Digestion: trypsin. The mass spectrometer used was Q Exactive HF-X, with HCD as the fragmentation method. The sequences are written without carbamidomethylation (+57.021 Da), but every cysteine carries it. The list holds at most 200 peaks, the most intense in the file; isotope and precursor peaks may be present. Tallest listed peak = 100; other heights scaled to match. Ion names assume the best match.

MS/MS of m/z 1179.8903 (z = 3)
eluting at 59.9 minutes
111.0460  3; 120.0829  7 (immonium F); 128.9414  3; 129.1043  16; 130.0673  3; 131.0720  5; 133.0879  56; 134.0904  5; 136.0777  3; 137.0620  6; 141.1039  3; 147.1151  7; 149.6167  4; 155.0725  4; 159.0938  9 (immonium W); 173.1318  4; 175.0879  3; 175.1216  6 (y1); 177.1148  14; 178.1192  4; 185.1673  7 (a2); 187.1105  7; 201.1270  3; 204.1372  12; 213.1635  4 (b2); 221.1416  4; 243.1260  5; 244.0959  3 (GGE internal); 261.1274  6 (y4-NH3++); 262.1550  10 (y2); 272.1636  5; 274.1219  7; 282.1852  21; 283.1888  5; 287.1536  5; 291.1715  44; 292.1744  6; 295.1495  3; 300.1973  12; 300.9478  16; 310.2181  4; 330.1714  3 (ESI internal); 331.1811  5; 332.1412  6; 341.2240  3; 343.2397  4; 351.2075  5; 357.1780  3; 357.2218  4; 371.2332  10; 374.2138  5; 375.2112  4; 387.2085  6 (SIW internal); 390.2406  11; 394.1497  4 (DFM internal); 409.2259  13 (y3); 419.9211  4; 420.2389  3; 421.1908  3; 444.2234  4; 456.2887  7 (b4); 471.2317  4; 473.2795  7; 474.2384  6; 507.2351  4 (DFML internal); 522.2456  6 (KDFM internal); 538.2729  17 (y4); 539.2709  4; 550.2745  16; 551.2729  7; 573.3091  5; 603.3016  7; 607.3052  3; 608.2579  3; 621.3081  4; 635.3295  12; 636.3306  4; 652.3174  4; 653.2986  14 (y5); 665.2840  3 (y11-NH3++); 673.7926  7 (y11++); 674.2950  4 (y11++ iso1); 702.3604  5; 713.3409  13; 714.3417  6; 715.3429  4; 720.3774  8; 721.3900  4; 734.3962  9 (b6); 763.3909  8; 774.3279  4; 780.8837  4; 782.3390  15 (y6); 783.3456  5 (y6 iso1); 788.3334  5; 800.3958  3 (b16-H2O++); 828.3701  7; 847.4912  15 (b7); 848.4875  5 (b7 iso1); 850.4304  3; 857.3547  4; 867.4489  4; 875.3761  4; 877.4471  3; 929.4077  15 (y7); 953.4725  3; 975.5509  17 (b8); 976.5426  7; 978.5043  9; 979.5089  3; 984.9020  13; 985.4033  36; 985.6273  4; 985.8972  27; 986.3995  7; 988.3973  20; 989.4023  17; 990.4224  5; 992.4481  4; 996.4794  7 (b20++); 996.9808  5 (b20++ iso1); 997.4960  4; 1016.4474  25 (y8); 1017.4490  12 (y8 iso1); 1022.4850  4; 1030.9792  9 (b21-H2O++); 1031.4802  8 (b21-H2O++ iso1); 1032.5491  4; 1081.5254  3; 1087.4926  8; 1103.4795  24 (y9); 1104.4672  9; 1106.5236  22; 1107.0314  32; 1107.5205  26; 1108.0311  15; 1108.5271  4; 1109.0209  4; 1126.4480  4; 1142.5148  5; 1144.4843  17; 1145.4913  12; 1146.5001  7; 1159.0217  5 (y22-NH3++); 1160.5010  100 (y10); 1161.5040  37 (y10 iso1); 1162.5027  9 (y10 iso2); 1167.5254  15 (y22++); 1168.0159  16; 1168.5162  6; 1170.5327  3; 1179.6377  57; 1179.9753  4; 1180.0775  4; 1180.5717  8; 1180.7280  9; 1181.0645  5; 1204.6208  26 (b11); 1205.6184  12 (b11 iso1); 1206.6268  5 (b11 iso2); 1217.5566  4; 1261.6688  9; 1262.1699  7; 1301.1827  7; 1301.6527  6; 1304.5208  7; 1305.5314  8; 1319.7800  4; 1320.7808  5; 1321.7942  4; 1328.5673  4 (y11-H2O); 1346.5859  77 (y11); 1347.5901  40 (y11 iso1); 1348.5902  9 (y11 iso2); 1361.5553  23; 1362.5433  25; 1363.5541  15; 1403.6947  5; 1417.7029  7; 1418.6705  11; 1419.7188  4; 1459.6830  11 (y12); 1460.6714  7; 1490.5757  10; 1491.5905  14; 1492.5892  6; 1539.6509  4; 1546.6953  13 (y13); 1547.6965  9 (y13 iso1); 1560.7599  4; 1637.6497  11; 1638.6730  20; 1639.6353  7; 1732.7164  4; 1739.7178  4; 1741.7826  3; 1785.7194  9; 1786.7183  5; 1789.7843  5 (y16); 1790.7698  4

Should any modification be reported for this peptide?
No, there is none to report.

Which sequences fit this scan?
1. VIKDFMLQGGDPTGTGMGGESIWGSSFEDEFSR [99%]

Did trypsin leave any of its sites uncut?
1 missed, following K3.

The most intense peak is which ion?
The peak at m/z 1160.5010 belongs to y10, i.e. the last 10 residues (GSSFEDEFSR), charge 1+.

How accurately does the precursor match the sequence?
m/z (calc) = 1179.8694; error = +17.7 ppm.

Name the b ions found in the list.
b2, b4, b6, b7, b8, b11 and b20.